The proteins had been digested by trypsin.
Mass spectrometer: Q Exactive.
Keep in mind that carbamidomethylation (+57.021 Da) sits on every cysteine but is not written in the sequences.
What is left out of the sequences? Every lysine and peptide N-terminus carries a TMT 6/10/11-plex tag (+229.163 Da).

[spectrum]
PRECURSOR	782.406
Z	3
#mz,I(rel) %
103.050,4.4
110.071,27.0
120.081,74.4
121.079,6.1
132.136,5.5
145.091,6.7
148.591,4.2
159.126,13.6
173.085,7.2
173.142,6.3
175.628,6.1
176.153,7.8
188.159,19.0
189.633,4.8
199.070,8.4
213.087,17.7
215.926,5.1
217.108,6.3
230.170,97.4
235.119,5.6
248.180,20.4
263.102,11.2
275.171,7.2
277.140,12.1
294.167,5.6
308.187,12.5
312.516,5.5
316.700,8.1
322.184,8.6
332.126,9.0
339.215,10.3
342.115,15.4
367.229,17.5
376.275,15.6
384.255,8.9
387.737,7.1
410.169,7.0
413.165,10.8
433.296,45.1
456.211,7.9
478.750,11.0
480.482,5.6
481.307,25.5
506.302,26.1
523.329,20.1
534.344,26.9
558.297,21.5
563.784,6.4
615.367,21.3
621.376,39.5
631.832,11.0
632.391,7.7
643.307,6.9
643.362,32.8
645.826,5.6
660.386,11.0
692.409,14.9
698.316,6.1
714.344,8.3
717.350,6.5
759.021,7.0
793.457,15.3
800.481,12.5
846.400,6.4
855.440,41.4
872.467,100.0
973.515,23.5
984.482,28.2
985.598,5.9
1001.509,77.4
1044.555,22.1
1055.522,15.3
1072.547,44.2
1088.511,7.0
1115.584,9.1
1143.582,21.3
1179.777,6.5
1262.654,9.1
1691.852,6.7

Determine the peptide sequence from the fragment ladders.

The precursor at m/z 782.406, charge 3+, has a neutral mass of 2344.196 Da.

Reading from the C-terminal end, the y series starts at water plus a proton (19.018):
y1 376.275: +357.257 = K(+229.16)
y2 433.296: +57.021 = G
y3 534.344: +101.048 = T
y4 621.376: +87.032 = S
y5 692.409: +71.033 = A
y6 793.457: +101.048 = T
From the last y ion up to MH+: 1551.75 = a stretch that the mass alone does not identify

With a proton (1.007) as the starting point, the b ladder from the N-terminus reads:
b1 367.229: +366.222 = H with the terminal +229.16
b2 523.329: +156.100 = R
b3 660.386: +137.057 = H
b5 872.467: +212.081 = a gap that fits D + P (order open)
b6 1001.509: +129.042 = E
b7 1072.547: +71.038 = A
b8 1143.582: +71.035 = A

Across the two ladders, b 1143.582 to the complement of y 793.457: 409.17 = a stretch that the mass alone does not identify

Putting the steps together: HRH<212.081>EAA<409.17>TASTGK. This is not a full sequence.

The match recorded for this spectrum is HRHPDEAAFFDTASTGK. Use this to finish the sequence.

PD accounts for the 212.081 gap (calc. 212.080).
FFD accounts for the 409.17 gap (calc. 409.164).
The whole peptide comes to 2344.197 Da, against 2344.196 measured.

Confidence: 0.99
Assigned peaks: y1 = 376.275 | y2 = 433.296 | y3 = 534.344 | y4 = 621.376 | y5 = 692.409 | y6 = 793.457 | b1 = 367.229 | b2 = 523.329 | b3 = 660.386 | b5 = 872.467 | b6 = 1001.509 | b7 = 1072.547 | b8 = 1143.582 | b9²⁺ = 645.826 | b2-NH3 = 506.302 | b3-NH3 = 643.362 | b3-NH3²⁺ = 322.184 | b5-NH3 = 855.440 | b6-NH3 = 984.482 | b7-NH3 = 1055.522 | b8-NH3²⁺ = 563.784 | a3 = 632.391 | a6 = 973.515 | a7 = 1044.555 | a8 = 1115.584 | int PD = 213.087 | int HP = 235.119 | int FD = 263.102 | int RH = 294.167 | int FFD = 410.169 | int PDEA = 413.165 | imm(H) = 110.071 | imm(F) = 120.081 | tag ion = 230.170